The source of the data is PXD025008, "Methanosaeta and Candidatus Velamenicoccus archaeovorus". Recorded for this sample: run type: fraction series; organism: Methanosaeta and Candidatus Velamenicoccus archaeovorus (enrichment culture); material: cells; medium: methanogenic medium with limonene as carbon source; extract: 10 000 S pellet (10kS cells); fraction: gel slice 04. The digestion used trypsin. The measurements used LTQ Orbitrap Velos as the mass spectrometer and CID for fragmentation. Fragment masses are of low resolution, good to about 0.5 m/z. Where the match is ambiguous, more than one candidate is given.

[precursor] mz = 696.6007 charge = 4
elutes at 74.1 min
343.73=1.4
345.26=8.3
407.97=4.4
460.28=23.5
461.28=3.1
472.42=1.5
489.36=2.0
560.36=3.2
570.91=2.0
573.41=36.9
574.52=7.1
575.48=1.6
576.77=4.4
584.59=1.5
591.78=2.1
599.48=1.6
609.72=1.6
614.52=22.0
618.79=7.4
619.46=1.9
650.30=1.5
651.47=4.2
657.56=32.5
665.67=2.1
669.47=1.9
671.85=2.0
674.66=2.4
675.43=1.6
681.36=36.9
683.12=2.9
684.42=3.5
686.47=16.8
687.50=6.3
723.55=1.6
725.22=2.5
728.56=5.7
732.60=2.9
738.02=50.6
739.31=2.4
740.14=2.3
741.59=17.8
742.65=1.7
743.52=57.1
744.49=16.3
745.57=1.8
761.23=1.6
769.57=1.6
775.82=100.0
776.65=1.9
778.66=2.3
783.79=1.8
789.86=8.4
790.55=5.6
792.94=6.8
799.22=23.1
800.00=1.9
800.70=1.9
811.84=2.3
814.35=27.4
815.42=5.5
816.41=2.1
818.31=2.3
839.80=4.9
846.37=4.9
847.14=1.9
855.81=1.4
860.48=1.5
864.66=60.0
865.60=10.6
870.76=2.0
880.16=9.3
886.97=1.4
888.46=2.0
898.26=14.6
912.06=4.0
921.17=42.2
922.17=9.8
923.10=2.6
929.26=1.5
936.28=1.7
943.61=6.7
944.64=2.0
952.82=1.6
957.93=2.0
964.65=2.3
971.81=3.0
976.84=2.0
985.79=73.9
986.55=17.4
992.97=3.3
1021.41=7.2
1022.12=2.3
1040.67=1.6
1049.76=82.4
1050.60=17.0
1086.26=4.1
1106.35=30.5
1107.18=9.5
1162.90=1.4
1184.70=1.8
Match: KNIGYDVSDDKFVDMLEAGIIDPTK
Match confidence: almost certain, 99%
Monoisotopic mass: 2782.3735 Da; Precursor mass error: +0.1 ppm; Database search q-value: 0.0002; Residues whose order the peaks leave open: K1-V13, P23-K25
Peak labels: {"345.26": "y3", "460.28": "y4", "573.41": "y5", "686.47": "y6", "743.52": "y7", "943.61": "y9", "741.59": "b13(2+)", "799.22": "b14(2+)", "864.66": "b15(2+)", "921.17": "b16(2+)", "614.52": "b16(3+)", "985.79": "b17(2+)", "657.56": "b17(3+)", "681.36": "b18(3+)", "1049.76": "b19(2+)", "1106.35": "b20(2+)", "738.02": "b20(3+)", "775.82": "b21(3+)", "789.86": "b14-H2O(2+)", "461.28": "y4 13C", "574.52": "y5 13C", "687.50": "y6 13C", "744.49": "y7 13C", "944.64": "y9 13C"}